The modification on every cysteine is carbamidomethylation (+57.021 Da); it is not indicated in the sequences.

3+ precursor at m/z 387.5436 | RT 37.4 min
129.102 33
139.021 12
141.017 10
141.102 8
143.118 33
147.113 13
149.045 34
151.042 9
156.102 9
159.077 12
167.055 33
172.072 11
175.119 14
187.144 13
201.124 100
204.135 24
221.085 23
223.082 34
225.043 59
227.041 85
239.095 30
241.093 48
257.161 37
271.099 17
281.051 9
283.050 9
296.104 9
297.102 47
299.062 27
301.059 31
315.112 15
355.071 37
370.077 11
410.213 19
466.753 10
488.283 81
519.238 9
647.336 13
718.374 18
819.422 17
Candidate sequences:
1) DIITAKDEQK 99%
Molecular formula: C49H85N13O19; Mass error: +0.4 ppm; Explained intensity: 25%; Bonds covered: 6 of 9; Precursor neutral mass: 1159.609 Da; Order taken from the database: D1-I2, D7-Q9
Fragment ions: 129.102 (y(1)-H2O), 147.113 (y(1)), 201.124 (a(2)), 257.161 (y(2)-H2O), 410.213 (y(7)++), 466.753 (y(8)++), 519.238 (y(4)), 647.336 (y(5)), 718.374 (y(6)), 819.422 (y(7))

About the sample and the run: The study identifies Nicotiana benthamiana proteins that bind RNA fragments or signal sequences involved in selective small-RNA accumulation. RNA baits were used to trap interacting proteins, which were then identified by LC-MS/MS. Sample conditions: organism: Nicotiana benthamiana. The protease here was trypsin. How were the spectra acquired? On Orbitrap Exploris 480, using HCD.